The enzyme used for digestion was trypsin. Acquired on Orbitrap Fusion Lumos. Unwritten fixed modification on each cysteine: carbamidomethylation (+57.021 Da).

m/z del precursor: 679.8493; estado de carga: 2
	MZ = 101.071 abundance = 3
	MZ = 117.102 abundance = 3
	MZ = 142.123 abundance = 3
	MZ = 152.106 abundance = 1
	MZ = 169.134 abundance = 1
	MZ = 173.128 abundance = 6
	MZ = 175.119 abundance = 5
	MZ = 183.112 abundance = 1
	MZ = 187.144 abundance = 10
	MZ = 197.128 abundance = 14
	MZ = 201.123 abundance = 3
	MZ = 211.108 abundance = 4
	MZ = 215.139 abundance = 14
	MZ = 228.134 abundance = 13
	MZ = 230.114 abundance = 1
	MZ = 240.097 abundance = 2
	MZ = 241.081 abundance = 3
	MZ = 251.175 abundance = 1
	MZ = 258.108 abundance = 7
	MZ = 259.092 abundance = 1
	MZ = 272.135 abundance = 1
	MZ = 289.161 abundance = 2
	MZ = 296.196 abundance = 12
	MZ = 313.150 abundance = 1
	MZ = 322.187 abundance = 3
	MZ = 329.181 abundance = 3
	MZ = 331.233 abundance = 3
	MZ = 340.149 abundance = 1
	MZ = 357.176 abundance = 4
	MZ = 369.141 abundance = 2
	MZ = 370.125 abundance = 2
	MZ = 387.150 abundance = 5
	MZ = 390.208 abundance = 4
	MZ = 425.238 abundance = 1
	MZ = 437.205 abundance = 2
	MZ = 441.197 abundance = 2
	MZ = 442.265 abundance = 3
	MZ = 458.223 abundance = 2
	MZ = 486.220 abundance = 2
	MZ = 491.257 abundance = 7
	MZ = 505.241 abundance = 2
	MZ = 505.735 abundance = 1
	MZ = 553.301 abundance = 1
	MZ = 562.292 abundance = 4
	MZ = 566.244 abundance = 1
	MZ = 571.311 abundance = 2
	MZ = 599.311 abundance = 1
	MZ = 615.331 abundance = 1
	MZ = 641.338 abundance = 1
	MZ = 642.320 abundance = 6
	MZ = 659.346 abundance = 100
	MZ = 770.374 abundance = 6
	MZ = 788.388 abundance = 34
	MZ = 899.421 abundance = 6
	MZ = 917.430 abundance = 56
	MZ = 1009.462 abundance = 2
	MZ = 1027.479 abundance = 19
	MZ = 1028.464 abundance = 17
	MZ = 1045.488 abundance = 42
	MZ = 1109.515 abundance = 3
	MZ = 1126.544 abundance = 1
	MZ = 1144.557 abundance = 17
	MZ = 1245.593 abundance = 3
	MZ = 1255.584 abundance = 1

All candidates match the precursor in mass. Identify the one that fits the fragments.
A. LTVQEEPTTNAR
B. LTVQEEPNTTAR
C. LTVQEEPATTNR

Candidate C, LTVQEEPATTNR.

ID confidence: almost certain, 99%
Interpreted peaks: 101.07 imm. Q | 173.13 internal TV-28 | 175.12 y_1 | 183.11 internal TV-18 | 187.14 a_2 | 197.13 b_2-18 | 201.12 internal TV | 215.14 b_2 | 228.13 internal VQ | 230.11 internal QE-28 | 240.10 internal QE-18 | 241.08 internal EE-18 | 258.11 internal QE | 259.09 internal EE | 272.14 y_2-17 | 289.16 y_2 | 296.20 b_3-18 | 329.18 internal TVQ | 357.18 internal VQE | 369.14 internal QEE-18 | 387.15 internal QEE | 390.21 y_3 | 425.24 b_4-17 | 442.27 b_4 | 458.22 internal TVQE | 486.22 internal VQEE | 491.26 y_4 | 553.30 b_5-18 | 562.29 y_5 | 571.31 b_5 | 641.34 y_6-18 | 642.32 y_6-17 | 659.35 y_6 | 770.37 y_7-18 | 788.39 y_7 | 899.42 y_8-18 | 917.43 y_8 | 1027.48 y_9-18 | 1028.46 y_9-17 | 1045.49 y_9 | 1126.54 y_10-18 | 1144.56 y_10 | 1245.59 y_11